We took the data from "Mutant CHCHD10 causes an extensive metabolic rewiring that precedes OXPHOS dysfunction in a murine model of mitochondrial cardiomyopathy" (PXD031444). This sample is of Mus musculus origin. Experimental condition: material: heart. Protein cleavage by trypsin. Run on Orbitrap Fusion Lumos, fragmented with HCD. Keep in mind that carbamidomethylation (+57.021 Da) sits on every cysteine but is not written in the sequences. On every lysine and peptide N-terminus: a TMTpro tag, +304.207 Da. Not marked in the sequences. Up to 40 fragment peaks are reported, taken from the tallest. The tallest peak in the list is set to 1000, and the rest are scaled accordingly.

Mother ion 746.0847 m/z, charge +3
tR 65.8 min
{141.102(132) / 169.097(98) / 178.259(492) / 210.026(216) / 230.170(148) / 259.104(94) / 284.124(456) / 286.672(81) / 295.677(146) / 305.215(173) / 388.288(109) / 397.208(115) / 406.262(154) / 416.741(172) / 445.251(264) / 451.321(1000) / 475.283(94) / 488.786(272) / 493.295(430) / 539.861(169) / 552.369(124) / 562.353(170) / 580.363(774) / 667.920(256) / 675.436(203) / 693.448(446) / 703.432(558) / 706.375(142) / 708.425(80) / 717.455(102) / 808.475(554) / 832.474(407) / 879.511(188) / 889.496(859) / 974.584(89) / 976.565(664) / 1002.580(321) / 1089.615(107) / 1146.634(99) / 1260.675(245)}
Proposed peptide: TSPIEGLSGNPADLEK
Match confidence: 0.99
Next best: nothing close
PTMs: only the fixed ones; Intensity explained: 78%; Backbone bonds with an ion: 14 of 15; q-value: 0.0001; Protein's organism: Mus musculus; Observed mass: 2235.232 Da
Peak assignments: 141.102 is int PA-CO | 169.097 is int PA | 259.104 is int SGN | 284.124 is int PAD | 305.215 is tag ion | 397.208 is int PIEG | 406.262 is b1 | 451.321 is y1 | 475.283 is b2-H2O | 488.786 is y6²⁺ | 493.295 is b2 | 562.353 is a3 | 580.363 is y2 | 675.436 is y3-H2O | 693.448 is y3 | 703.432 is b4 | 808.475 is y4 | 832.474 is b5 | 879.511 is y5 | 889.496 is b6 | 974.584 is a7 | 976.565 is y6 | 1002.580 is b7 | 1089.615 is b8 | 1146.634 is b9 | 1260.675 is b10